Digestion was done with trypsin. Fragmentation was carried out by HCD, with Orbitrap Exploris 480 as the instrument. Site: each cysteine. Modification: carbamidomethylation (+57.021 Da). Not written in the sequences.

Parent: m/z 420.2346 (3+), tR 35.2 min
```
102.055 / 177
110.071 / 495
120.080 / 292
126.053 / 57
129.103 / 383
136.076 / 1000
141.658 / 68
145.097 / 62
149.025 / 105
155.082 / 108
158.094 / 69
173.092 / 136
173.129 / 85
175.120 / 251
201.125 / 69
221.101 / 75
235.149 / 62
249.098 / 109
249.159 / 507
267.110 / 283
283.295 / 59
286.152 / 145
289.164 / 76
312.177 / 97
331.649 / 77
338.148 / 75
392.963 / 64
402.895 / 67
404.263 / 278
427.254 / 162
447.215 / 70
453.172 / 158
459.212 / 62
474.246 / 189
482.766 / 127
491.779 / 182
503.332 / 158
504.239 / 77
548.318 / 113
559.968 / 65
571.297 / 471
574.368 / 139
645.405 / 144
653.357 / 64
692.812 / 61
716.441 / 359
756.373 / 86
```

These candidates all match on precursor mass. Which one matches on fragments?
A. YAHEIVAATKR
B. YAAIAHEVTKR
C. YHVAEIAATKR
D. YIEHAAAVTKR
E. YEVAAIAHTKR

Choice D, YIEHAAAVTKR. Matched ions (b and y): 4 for A, 5 for B, 3 for C, 10 for D and 3 for E.

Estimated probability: 0.99
Peak identities:
| m/z | ion |
|---|---|
| 136.076 | imm Y |
| 249.159 | a2+ |
| 110.071 | imm H |
| 716.441 | y7+ |
| 267.110 | internal EH |
| 404.263 | y3+ |
| 175.120 | y1+ |
| 491.779 | y9++ |
| 102.055 | imm E |
| 427.254 | y8++ |
| 503.332 | y4+ |
| 645.405 | y6+ |
| 574.368 | y5+ |
| 482.766 | y9-H2O++ |
| 548.318 | y10++ |
| 249.098 | internal EH-H2O |
| 756.373 | b7+ |
| 173.129 | internal VT-CO |
| 338.148 | internal EHA |
| 158.094 | y1-NH3+ |
| 201.125 | internal VT |